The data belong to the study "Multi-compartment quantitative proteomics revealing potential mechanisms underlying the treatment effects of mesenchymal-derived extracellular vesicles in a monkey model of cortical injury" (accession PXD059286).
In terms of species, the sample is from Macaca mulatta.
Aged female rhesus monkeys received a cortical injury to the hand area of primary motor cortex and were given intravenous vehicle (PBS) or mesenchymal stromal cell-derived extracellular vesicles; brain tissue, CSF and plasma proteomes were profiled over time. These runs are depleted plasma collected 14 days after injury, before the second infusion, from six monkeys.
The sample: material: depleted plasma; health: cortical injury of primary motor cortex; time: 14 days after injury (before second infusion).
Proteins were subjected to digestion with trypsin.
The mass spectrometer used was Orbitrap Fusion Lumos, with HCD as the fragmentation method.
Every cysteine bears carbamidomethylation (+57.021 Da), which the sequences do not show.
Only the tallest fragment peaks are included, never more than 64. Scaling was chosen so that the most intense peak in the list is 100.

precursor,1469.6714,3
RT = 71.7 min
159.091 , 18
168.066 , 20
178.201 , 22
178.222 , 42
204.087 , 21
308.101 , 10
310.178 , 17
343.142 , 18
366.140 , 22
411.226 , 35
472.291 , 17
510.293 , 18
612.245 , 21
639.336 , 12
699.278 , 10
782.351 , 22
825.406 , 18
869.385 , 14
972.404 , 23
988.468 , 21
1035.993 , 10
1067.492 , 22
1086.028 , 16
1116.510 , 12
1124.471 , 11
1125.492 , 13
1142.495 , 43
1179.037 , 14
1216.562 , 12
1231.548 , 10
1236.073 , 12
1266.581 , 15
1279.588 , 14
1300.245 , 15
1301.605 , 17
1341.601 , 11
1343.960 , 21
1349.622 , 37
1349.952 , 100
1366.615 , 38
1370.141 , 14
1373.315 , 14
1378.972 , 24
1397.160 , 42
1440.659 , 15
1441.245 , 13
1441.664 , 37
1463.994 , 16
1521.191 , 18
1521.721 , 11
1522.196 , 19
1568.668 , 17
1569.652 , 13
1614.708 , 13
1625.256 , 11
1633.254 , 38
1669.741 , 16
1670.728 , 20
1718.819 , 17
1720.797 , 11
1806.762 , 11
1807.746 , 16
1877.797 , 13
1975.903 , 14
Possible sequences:
  WSSPPQCEGLPCKSPPEISHGVVAHTSDSYQYGEEVTYK 90%
Chemical formula: C193H284N50O65S2
Monoisotopic mass: 4405.9896 Da
Explained intensity: 52%
Backbone bonds with an ion: 19 of 38
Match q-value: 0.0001
Source protein: Complement factor H (CFH, H9H3P6)
Precursor neutral mass: 4405.992 Da
Order not fixed by the main ion series: W1-S3, P4-E8, G9-L10, P11-K13, P15-I18, S19-V23, S27-D28, G33-E34, Y38-K39
Fragment ions: 159.091 imm(W), 310.178 y2, 343.142 b3-H2O, 411.226 y3, 510.293 y4, 612.245 internal-PPQCE, 639.336 y5, 825.406 y7, 972.404 b8, 988.468 y8, 1116.510 y9, 1124.471 b10-H2O, 1142.495 b10, 1179.037 y21 2+, 1279.588 y10, 1349.622 y36 3+, 1349.952 y36 3+ iso1, 1366.615 y11, 1397.160 y25 2+, 1440.659 y26 2+, 1463.994 precursor-NH3 3+, 1521.191 b28 2+, 1568.668 y13, 1614.708 b14, 1633.254 y29 2+, 1669.741 y14, 1806.762 y15, 1877.797 y16